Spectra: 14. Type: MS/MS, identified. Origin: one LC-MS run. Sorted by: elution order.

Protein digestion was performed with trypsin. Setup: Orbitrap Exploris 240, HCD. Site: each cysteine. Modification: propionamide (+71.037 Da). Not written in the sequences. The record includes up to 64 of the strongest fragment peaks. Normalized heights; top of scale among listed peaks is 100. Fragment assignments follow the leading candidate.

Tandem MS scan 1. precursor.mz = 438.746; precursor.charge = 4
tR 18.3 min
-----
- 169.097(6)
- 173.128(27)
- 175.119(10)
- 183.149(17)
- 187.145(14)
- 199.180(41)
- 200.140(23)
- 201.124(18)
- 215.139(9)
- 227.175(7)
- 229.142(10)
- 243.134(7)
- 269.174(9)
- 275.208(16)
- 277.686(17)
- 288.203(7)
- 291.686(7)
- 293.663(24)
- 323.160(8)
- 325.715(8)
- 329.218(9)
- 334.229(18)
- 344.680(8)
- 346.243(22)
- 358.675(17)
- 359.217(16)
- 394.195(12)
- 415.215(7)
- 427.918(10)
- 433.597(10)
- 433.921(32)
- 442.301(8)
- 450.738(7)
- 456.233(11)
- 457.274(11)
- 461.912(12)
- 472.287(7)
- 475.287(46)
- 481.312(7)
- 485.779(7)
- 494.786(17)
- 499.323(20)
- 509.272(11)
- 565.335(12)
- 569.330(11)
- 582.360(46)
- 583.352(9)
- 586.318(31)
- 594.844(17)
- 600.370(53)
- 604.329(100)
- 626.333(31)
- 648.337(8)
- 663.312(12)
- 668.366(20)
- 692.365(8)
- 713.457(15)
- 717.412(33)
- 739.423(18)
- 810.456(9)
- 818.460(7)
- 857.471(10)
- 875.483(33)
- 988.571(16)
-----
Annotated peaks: y1 175.119 | a2 199.180 | b2 227.175 | y4 456.233 | y13^3+ 461.912 | y15^3+ 509.272 | y6 626.333 | y13^2+ 692.365 | y7 739.423 | y8 810.456
Peptide matches:
  IIAAHELGHALGLGHSR	fairly high, 90%
Modifications: none | Cleavages seen: 7 of 16
Probable co-eluting peptide: KSLLGTLEEAKK/3 at m/z 439.60, with y2 275.208 | b3 329.218 | y3 346.243 | b4 442.301 | y4 475.287 | b5 499.323 | b6 600.370 | y5 604.329 | b7 713.457 | y6 717.412 | y7 818.460 | y8 875.483 | y9 988.571

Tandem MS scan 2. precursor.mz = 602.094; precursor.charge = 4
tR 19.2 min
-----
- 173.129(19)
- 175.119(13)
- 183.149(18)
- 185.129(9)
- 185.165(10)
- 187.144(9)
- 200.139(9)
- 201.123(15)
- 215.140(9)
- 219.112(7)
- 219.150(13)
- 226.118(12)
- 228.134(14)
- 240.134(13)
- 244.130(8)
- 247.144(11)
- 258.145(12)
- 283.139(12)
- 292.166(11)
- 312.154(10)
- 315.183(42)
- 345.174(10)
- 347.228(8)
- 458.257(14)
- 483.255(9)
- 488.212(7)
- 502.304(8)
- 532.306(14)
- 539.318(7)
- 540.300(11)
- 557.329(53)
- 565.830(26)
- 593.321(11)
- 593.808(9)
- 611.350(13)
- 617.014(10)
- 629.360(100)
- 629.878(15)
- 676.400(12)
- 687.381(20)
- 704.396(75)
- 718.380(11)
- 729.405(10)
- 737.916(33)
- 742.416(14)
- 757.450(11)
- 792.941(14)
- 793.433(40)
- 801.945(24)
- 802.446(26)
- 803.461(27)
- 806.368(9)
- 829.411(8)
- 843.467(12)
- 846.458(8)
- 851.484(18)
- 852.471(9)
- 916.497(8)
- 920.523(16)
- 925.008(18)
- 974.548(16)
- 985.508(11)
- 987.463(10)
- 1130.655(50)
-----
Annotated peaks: int SL-28 173.129 | int VQ-28 200.139 | int SL 201.123 | int VF-28 219.150 | int VQ 228.134 | b2-18 240.134 | int DK 244.130 | int VF 247.144 | b2 258.145 | int PGQ 283.139 | int YK 292.166 | y6^2+ 315.183 | b3 345.174 | y3 347.228 | b4 458.257 | int PGQTV 483.255 | int KPIY 502.304 | y5 532.306 | b5-18 539.318 | b5-17 540.300 | b5 557.329 | y10^2+ 565.830 | y6-18 611.350 | y16^3+ 617.014 | y6 629.360 | y11^2+ 629.878 | a6 676.400 | y12^2+ 687.381 | b6 704.396 | y13-17^2+ 729.405 | y13^2+ 737.916 | y7 757.450 | y14-18^2+ 792.941 | y14-17^2+ 793.433 | y14^2+ 801.945 | precursor^3+ 802.446 | b7 803.461 | y15^2+ 851.484 | y16-17^2+ 916.497 | y8 920.523 | y16^2+ 925.008 | y17^2+ 974.548 | y10 1130.655
Peptide matches:
  KESLVFVQTDKPIYKPGQTVK	fairly high, 90%
Modifications: none | Cleavages seen: 15 of 20

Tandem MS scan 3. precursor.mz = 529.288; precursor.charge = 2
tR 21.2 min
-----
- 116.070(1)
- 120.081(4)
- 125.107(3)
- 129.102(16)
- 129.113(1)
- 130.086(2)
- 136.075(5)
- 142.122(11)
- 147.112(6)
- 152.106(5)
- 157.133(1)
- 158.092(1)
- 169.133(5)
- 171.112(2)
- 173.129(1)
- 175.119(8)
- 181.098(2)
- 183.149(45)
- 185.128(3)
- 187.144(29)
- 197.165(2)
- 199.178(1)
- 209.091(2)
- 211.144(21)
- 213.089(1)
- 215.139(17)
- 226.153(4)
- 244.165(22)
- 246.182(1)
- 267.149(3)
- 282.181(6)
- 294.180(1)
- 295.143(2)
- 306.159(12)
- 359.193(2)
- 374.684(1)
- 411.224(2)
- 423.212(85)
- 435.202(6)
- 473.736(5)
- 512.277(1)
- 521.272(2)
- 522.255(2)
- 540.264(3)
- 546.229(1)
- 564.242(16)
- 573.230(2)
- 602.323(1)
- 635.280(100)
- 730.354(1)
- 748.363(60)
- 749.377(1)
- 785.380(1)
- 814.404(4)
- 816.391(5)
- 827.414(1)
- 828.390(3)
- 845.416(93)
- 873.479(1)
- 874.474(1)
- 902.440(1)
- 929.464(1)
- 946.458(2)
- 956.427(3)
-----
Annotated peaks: imm(F) 120.081 | y1-18 129.102 | y1-17 130.086 | imm(Y) 136.075 | y1 147.112 | y2-18 226.153 | y2 244.165 | y3 359.193 | y4 522.255 | b6 814.404 | y6 816.391
Peptide matches:
  KIFFYDPK	fairly high, 90%
Modifications: none | Cleavages seen: 5 of 7
Probable co-eluting peptide: LTPLAEEMR/2 at m/z 530.28, with y1 175.119 | b2 215.139 | y2 306.159 | y3 435.202 | y4 564.242 | y5 635.280 | y6 748.363 | y7 845.416 | y8 946.458

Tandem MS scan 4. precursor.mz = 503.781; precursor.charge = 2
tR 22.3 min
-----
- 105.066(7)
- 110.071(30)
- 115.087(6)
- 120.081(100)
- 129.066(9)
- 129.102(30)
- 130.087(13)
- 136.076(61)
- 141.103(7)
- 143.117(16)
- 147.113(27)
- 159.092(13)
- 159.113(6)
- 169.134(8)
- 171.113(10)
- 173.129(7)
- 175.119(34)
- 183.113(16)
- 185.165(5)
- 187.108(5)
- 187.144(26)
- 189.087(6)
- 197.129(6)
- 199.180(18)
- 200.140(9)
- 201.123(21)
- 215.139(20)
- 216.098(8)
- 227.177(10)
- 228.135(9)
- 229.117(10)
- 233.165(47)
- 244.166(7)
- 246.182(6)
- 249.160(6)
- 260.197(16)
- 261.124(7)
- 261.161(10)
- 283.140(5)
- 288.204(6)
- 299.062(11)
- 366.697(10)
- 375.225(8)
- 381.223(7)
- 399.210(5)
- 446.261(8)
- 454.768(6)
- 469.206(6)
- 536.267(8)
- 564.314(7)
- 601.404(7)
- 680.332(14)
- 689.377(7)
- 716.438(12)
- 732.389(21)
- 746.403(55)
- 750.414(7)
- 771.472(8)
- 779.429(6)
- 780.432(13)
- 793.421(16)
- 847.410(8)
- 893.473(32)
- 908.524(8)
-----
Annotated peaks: imm(F) 120.081 | y1-18 129.102 | y1-17 130.087 | y1 147.113 | a2 233.165 | y2 260.197 | b2 261.161 | y3 375.225 | y4 446.261 | y7 689.377 | y8 746.403 | y9 893.473
Peptide matches:
  IFGGSVADIK	high, 99%
Modifications: none | Cleavages seen: 7 of 9

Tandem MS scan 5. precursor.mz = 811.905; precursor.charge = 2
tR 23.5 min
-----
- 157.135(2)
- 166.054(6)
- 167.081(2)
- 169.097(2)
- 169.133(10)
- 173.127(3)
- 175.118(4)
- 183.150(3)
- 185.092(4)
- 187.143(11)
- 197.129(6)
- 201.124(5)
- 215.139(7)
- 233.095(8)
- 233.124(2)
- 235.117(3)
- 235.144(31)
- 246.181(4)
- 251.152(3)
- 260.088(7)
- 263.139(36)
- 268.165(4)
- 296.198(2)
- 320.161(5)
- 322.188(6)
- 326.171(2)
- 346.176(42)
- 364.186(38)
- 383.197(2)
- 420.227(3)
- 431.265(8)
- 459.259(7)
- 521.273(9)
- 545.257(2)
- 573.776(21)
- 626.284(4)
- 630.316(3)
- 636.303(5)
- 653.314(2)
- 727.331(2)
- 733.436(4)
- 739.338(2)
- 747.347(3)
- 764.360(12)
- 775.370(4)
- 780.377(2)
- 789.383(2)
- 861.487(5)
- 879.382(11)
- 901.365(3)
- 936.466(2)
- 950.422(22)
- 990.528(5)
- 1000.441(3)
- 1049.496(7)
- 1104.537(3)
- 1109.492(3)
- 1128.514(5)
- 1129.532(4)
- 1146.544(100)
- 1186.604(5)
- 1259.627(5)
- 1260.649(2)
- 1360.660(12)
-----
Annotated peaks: int PV-28 169.133 | int VT-28 173.127 | int TL-28 187.143 | int PV 197.129 | int VT 201.124 | int TL 215.139 | a2 235.144 | y2 246.181 | b2 263.139 | int PVA 268.165 | b3-18 346.176 | b3 364.186 | y3 420.227 | b4-18 459.259 | y4 521.273 | y10^2+ 573.776 | y11^2+ 630.316 | y5 636.303 | y6 764.360 | y7 879.382 | y8 950.422 | y9 1049.496 | y10 1146.544 | y11 1259.627 | y12 1360.660
Peptide matches:
  YVTLPVADQDTCVK	high, 99%
Modifications: only the fixed ones | Cleavages seen: 11 of 13

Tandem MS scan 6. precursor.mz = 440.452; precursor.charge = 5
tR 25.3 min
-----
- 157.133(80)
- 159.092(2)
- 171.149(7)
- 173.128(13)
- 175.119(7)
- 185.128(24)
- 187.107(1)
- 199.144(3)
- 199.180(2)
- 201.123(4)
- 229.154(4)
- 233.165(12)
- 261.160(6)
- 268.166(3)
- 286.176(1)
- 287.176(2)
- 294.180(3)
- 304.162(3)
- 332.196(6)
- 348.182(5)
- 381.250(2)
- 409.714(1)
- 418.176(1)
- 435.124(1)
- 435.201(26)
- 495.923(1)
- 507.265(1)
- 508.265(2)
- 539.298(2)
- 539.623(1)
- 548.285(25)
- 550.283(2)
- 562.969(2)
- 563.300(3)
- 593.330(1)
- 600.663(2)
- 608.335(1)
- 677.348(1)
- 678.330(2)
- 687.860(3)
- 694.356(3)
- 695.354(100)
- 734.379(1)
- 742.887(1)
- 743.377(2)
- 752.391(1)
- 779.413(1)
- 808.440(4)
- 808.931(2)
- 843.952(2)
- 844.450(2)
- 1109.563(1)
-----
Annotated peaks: imm(W) 159.092 | a2 171.149 | b2 199.144 | b3-18 268.166 | b3 286.176 | y2 294.180 | b4-18 381.250 | y14^3+ 562.969 | y14^3+ 13C 563.300 | y15^3+ 600.663 | y5 608.335 | y11^2+ 687.860 | y12-18^2+ 742.887 | y12-17^2+ 743.377 | y13^2+ 808.440 | y14^2+ 843.952 | y14^2+ 13C 844.450 | y9 1109.563
Peptide matches:
  VVSILAIQHKDWLSGKEFK	fairly high, 90%
Modifications: none | Cleavages seen: 9 of 18

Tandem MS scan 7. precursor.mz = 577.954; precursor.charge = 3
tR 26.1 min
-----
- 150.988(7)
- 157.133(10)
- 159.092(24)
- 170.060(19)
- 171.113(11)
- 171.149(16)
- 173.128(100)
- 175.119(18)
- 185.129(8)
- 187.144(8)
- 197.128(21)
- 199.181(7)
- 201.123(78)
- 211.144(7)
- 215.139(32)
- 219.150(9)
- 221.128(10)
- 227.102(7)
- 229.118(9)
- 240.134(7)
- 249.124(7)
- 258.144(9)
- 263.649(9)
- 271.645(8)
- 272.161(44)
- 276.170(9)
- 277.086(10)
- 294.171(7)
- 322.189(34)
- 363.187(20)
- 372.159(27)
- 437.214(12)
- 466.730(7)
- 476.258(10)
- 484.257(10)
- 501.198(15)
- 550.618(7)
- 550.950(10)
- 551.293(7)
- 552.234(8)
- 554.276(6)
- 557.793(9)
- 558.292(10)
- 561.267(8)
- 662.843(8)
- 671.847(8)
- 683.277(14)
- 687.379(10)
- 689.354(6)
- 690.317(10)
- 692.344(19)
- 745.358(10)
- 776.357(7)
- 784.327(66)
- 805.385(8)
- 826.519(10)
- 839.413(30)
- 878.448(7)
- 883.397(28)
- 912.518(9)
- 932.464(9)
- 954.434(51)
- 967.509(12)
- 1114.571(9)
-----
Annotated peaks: a2 215.139 | y2-18 258.144 | y3 363.187 | b3-18 372.159 | y8^2+ 484.257 | b4-18 501.198 | y9^2+ 557.793 | y9^2+ 13C 558.292 | y11-18^2+ 662.843 | y11^2+ 671.847 | y6 692.344 | y12^2+ 745.358 | y7 839.413 | y8 967.509 | y9 1114.571
Peptide matches:
  ELM[Oxidation]EVFKFDTISEK	high, 99%
Modifications: oxidation on M3 | Cleavages seen: 7 of 13

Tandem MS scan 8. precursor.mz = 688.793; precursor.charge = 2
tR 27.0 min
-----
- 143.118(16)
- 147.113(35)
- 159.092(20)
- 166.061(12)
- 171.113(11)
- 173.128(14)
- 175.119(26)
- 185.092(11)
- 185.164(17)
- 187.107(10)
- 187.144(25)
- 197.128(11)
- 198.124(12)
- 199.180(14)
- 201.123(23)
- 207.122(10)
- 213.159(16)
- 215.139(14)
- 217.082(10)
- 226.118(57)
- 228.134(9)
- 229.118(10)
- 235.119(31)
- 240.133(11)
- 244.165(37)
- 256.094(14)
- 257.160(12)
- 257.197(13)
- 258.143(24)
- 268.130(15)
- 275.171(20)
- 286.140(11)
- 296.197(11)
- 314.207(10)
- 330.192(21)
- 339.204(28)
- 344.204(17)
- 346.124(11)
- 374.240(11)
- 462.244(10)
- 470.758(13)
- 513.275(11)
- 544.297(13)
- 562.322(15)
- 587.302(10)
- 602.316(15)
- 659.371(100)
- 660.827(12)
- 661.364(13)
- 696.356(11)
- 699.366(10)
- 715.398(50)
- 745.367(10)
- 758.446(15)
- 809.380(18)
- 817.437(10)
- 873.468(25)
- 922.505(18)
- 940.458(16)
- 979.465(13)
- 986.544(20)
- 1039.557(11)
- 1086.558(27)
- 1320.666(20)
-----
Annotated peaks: y1 147.113 | imm(W) 159.092 | y2 244.165 | b3-18 256.094 | y6 809.380
Peptide matches:
  ASDYMSYWEPK	fairly high, 90%
Modifications: none | Cleavages seen: 3 of 10

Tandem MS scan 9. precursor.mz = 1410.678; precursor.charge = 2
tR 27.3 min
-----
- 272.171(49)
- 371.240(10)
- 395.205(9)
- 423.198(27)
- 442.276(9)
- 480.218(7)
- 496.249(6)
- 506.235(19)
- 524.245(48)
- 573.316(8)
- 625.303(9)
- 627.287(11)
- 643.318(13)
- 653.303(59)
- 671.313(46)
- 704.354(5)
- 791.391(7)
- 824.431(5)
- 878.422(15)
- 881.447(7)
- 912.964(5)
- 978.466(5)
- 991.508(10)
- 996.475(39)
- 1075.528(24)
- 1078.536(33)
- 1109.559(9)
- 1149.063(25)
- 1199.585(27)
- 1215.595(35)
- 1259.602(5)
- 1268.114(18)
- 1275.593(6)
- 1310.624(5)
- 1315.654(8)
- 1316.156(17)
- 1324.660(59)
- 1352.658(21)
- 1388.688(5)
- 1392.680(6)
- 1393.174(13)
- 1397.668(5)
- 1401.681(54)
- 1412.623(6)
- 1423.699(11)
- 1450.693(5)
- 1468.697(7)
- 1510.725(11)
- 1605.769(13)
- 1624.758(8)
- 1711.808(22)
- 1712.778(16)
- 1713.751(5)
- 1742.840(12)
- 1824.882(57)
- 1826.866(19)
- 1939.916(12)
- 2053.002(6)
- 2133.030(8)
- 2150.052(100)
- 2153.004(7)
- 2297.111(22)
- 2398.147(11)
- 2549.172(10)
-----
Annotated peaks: y2 272.171 | y3 371.240 | a4 395.205 | b4 423.198 | y4 442.276 | a5 496.249 | b5-18 506.235 | b5 524.245 | y5 573.316 | a6 643.318 | b6-18 653.303 | b6 671.313 | y6 704.354 | y7 791.391 | y8 878.422 | b8 881.447 | b9-18 978.466 | y9 991.508 | b9 996.475 | y20^2+ 1075.528 | y10 1078.536 | b10 1109.559 | y21^2+ 1149.063 | y22^2+ 1199.585 | y11 1215.595 | y23-17^2+ 1259.602 | y23^2+ 1268.114 | b12 1310.624 | y24-18^2+ 1315.654 | y24-17^2+ 1316.156 | y24^2+ 1324.660 | y12 1352.658 | b13 1397.668 | precursor-18^2+ 1401.681 | y13 1423.699 | b14-18 1450.693 | b14 1468.697 | y14 1510.725 | b15 1605.769 | y15 1624.758 | y16 1711.808 | b16 1742.840 | y17 1824.882 | y18 1939.916 | y19 2053.002 | y20-17 2133.030 | y20 2150.052 | y21 2297.111 | y22 2398.147 | b24 2549.172
Peptide matches:
  GDIHTFPLDLSNSAHHSLSSMMAVPR	high, 99%
Modifications: none | Cleavages seen: 23 of 25

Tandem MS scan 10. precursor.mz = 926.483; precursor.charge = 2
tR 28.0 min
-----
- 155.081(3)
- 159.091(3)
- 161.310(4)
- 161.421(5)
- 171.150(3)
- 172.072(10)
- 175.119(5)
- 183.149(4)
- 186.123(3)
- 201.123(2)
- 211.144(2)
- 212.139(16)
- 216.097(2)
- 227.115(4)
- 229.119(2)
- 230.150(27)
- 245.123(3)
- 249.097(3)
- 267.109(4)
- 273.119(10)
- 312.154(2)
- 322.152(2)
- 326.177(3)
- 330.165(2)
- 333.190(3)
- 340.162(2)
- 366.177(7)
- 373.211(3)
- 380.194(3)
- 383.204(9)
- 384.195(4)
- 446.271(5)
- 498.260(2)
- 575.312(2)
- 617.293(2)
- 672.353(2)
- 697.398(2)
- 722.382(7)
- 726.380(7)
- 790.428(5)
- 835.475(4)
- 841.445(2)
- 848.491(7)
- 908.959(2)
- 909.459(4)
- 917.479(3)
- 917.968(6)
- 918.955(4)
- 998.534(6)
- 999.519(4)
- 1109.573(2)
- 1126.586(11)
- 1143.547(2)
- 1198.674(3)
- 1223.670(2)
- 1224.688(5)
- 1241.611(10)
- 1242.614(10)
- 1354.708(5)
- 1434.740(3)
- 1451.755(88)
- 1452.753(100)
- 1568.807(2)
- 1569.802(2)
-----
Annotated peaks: b2 172.072 | y1 175.119 | int PI-28 183.149 | int LS 201.123 | int PI 211.144 | int TK-18 212.139 | int NT 216.097 | int ID 229.119 | int TK 230.150 | a3 245.123 | b3 273.119 | int ELS-18 312.154 | int ELS 330.165 | y3 333.190 | b4-18 383.204 | y4 446.271 | b5 498.260 | y5 575.312 | int PIDQY 617.293 | y6 722.382 | b7 726.380 | y13^2+ 790.428 | y7 835.475 | precursor-18^2+ 917.479 | precursor-17^2+ 917.968 | y8 998.534 | y9-17 1109.573 | y9 1126.586 | y10 1241.611 | y10 13C 1242.614 | y11 1354.708 | y12-17 1434.740 | y12 1451.755 | y12 13C 1452.753
Peptide matches:
  GNTKPIDQYIFELSAR	high, 99%
Modifications: none | Cleavages seen: 13 of 15

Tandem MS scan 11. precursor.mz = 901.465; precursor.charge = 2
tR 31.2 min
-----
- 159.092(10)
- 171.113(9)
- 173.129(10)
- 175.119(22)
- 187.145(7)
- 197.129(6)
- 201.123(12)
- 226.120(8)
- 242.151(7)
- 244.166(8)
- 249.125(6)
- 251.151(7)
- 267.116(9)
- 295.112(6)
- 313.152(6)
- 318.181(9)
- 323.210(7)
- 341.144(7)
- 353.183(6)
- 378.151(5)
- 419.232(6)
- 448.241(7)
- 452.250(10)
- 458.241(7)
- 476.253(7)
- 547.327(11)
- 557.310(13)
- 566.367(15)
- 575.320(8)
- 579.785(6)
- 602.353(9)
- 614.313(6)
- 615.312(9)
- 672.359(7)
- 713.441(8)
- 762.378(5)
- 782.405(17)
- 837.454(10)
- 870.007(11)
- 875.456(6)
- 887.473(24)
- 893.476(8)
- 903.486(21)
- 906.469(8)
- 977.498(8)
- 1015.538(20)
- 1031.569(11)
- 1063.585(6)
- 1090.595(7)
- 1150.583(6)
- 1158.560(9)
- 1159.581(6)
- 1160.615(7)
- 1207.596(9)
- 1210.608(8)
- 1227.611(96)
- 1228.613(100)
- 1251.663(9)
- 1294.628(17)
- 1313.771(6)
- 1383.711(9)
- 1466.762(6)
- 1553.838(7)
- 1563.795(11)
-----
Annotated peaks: imm(W) 159.092 | b2 171.113 | y1 175.119 | int QPS 313.152 | b3 318.181 | int PDQ 341.144 | b4 419.232 | b5-18 458.241 | b5 476.253 | a6 547.327 | b6-18 557.310 | b6 575.320 | y11^2+ 614.313 | b7 672.359 | y8 887.473 | y9 1015.538 | y11-17 1210.608 | y11 1227.611 | y11 13C 1228.613 | y13 1383.711 | y14-18 1466.762
Peptide matches:
  GLFTGVPDQPSAAISWR	high, 99%
Modifications: none | Cleavages seen: 9 of 16

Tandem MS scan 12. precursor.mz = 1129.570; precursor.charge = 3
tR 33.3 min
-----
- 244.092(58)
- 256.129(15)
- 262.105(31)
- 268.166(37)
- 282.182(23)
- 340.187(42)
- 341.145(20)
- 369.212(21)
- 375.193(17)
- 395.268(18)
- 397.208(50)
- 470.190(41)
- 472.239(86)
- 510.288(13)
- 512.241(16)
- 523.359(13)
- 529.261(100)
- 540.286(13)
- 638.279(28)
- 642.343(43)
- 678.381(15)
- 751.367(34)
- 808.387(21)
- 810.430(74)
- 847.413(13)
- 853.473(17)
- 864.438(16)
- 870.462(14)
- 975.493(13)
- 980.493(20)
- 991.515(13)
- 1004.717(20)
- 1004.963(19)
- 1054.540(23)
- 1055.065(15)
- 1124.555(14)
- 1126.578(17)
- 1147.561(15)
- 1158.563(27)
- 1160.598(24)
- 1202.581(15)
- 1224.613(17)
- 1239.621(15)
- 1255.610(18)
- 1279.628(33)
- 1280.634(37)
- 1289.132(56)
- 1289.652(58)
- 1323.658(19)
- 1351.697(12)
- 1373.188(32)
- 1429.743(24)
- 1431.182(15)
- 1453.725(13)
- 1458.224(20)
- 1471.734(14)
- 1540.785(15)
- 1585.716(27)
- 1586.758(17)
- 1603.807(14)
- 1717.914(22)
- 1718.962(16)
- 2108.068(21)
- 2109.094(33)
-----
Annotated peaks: y2-18 244.092 | b3-18 256.129 | y2 262.105 | int LGP 268.166 | int PLA 282.182 | int PLE 340.187 | int PDQ 341.145 | y3 375.193 | int ALPD 397.208 | int PDQE 470.190 | y4 472.239 | y5-17 512.241 | y5 529.261 | int PDQEPA 638.279 | y6 642.343 | y8 810.430 | b9-17 980.493 | b19^2+ 1054.540 | b10 1126.578 | b21^2+ 1160.598 | b22^2+ 1224.613 | b11 1255.610 | y12 1279.628 | b23-17^2+ 1280.634 | b23^2+ 1289.132 | b25^2+ 1373.188 | b26^2+ 1429.743 | b27^2+ 1458.224 | b14 1585.716 | b19 2108.068
Peptide matches:
  VSSFFSTLKEESQDKPLALPDQEPALGPLEN	fairly high, 90%
Modifications: none | Cleavages seen: 12 of 30

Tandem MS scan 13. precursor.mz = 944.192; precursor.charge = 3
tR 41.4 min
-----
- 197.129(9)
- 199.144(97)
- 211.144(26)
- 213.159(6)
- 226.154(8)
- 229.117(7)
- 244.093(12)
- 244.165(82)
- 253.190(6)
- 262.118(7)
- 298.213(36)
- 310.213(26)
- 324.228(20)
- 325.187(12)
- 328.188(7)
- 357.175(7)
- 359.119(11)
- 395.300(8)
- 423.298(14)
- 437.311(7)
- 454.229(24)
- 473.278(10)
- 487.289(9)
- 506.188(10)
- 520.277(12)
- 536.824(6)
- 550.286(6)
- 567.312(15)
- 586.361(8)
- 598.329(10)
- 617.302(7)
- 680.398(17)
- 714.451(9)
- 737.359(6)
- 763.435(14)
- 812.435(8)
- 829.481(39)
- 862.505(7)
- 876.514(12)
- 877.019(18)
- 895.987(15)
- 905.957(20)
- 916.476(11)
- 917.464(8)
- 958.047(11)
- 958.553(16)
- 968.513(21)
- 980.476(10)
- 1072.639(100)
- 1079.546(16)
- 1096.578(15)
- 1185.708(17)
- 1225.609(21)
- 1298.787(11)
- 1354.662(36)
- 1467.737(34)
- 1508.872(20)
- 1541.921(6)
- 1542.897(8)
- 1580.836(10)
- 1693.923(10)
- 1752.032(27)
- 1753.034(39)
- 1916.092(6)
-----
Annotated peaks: b2 199.144 | int PL 211.144 | int VL 213.159 | y2-18 226.154 | int LD 229.117 | int EN 244.093 | y2 244.165 | int NF 262.118 | b3 298.213 | int PLV 310.213 | int LIP 324.228 | int PLN 325.187 | int VLD 328.188 | int LNE 357.175 | int DEN 359.119 | int IPLV 423.298 | int LIPL 437.311 | int PLNE 454.229 | int PLVY 473.278 | y4 487.289 | int DENF 506.188 | int YIKD 520.277 | y9^2+ 536.824 | int PLNEL 567.312 | int PLVYI 586.361 | int PLNELI 680.398 | int PLVYIK 714.451 | y6 763.435 | y7 862.505 | y15^2+ 876.514 | y15^2+ 13C 877.019 | b8 916.476 | y16^2+ 958.047 | y8-17 958.553 | y9 1072.639 | b9 1079.546 | y10 1185.708 | y15 1752.032 | y15 13C 1753.034
Peptide matches:
  VVVLDENFYPLNELIPLVYIKDPK	high, 99%
Modifications: none | Cleavages seen: 10 of 23

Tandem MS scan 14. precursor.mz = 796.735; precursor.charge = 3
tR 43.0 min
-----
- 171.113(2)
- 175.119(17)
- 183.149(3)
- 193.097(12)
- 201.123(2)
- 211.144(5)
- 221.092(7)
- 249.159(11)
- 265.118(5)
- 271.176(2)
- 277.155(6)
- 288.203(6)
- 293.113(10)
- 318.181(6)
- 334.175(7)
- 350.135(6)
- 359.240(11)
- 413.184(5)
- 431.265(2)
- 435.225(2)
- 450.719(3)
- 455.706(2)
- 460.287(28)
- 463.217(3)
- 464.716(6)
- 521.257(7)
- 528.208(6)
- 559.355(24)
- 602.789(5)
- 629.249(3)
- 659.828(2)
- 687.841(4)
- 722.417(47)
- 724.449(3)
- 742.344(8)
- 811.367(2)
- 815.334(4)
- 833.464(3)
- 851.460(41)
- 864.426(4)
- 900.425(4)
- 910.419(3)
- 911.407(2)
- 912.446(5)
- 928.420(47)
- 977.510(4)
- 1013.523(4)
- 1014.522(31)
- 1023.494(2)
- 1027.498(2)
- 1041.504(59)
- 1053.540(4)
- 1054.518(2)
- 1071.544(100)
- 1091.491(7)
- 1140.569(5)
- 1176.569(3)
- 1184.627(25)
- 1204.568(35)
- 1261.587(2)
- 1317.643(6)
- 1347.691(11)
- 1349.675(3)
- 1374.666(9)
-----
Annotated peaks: int LG 171.113 | y1 175.119 | a2 183.149 | int GY-28 193.097 | int VT 201.123 | b2 211.144 | int GY 221.092 | int LY-28 249.159 | int YE-28 265.118 | y2-17 271.176 | int LY 277.155 | y2 288.203 | int YE 293.113 | int YLG 334.175 | int GYE 350.135 | y3 359.240 | int PPAM[Oxidation] 413.184 | int YVTA 435.225 | y4 460.287 | int LGYE 463.217 | int PPAM[Oxidation]D 528.208 | y5 559.355 | y6 722.417 | b7 742.344 | y7 851.460 | b8-64 864.426 | a8 900.425 | b8-18 910.419 | b8 928.420 | b9-64 977.510 | y8 1014.522 | b9-18 1023.494 | b9 1041.504 | y9-18 1053.540 | y9-17 1054.518 | y9 1071.544 | b10-64 1140.569 | a10 1176.569 | y10 1184.627 | b10 1204.568 | b11 1317.643 | y11 1347.691 | b12 1374.666
Peptide matches:
  IPPAM[Oxidation]DTWLYLGYEYVTAIR	high, 98%
Modifications: oxidation on M5 | Cleavages seen: 14 of 19